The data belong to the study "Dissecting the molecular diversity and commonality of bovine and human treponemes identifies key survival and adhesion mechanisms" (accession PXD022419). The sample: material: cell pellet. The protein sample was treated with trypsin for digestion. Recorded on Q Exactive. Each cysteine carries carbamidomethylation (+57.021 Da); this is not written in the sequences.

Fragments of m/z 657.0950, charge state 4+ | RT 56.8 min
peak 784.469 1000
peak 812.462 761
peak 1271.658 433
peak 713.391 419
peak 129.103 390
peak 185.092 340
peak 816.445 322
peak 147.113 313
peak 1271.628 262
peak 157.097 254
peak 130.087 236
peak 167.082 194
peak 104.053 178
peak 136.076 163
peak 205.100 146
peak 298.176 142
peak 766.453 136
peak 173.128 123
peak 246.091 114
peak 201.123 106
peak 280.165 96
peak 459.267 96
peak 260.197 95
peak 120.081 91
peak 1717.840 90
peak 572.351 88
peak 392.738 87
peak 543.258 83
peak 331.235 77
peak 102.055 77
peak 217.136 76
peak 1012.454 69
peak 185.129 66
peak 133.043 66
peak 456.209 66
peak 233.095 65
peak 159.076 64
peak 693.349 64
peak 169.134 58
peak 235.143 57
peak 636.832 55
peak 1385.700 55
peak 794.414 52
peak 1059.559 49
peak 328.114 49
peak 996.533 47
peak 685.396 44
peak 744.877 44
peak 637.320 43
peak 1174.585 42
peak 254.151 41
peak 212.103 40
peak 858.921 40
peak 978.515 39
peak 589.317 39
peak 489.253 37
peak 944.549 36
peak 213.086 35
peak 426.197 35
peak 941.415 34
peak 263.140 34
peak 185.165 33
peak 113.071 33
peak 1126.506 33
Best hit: GTLIRDGVPSIMNPDDKGGLEEALK
Confidence in the match: confident, 99%
PTMs: none; Formula: C112H189N31O39S; Precursor mass error: +1.1 ppm; Matched intensity: 61%; Protein: Electron transfer flavoprotein subunit beta (etfB, A0A0B7GYW9); Protein positions: 23-47; Observed mass: 2624.351 Da; Order not shown by the fragments: G1-T2, L3-G7, I11-M12, G18-L20
Identified fragments: 102.055 [imm(E)] | 104.053 [imm(M)] | 129.103 [y1-H2O] | 130.087 [y1-NH3] | 147.113 [y1] | 159.076 [b2] | 254.151 [b3-H2O] | 260.197 [y2] | 280.165 [int PSI-H2O] | 298.176 [int PSI] | 328.114 [int PDD] | 331.235 [y3] | 456.209 [int PDDK] | 543.258 [int PSIMN] | 589.317 [y5] | 685.396 [a7] | 693.349 [y13 2+] | 713.391 [b7] | 784.469 [a8] | 812.462 [b8] | 816.445 [y8] | 858.921 [y16 2+] | 944.549 [y9] | 996.533 [b10] | 1059.559 [y10] | 1174.585 [y11] | 1271.658 [y12] | 1385.700 [y13]